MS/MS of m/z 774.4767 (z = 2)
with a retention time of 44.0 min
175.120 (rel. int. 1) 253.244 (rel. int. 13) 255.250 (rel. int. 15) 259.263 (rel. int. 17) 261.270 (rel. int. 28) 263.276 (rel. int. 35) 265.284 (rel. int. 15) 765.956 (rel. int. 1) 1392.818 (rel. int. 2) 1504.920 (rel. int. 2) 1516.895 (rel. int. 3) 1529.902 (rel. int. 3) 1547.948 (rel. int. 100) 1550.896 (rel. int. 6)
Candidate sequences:
* [+304.2071]-AAAK[+304.2071]PGTPAR [low]
Observed mass: 1546.939 Da
Fragment annotation: 175.120 y1, 765.956 precursor-NH3 2+, 1547.948 precursor

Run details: Source organism: Cricetulus griseus. Sample conditions: run type: fraction series; strain: CHO-K1 GS; material: cells; extract: tryptic peptides, high pH reversed-phase fraction; fraction: fraction 4. Digestion: trypsin. Data acquired on timsTOF Pro.